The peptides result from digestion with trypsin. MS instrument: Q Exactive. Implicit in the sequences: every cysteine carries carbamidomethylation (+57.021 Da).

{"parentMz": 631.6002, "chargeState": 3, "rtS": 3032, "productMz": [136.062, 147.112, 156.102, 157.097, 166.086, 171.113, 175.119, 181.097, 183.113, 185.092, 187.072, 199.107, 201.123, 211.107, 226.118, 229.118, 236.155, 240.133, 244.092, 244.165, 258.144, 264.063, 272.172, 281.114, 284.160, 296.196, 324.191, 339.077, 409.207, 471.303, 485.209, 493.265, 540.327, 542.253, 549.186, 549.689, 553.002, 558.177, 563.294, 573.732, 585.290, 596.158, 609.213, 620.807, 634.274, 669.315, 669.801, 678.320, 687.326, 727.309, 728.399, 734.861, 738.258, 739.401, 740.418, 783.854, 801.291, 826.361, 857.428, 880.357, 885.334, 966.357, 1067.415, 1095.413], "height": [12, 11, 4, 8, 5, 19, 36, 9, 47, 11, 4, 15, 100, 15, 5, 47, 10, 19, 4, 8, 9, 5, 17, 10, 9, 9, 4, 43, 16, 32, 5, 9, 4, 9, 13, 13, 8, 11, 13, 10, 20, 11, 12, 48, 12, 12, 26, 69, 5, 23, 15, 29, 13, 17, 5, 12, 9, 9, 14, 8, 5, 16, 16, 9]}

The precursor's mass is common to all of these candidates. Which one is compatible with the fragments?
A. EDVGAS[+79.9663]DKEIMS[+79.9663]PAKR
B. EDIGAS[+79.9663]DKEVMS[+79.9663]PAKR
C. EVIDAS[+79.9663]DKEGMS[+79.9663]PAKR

EVIDAS[+79.9663]DKEGMS[+79.9663]PAKR, choice C.

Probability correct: 99%
Marked peaks:
175.119	y1
201.123	a2
211.107	b2-H2O
229.118	b2
236.155	y4(2+)
324.191	b3-H2O
471.303	y4
493.265	y9-H3PO4(2+)
540.327	y5-H3PO4
542.253	y9(2+)
634.274	y11-H3PO4(2+)
669.801	y12-H3PO4(2+)
727.309	y13-H3PO4(2+)
783.854	y14-H3PO4(2+)
826.361	y7
857.428	y8-H3PO4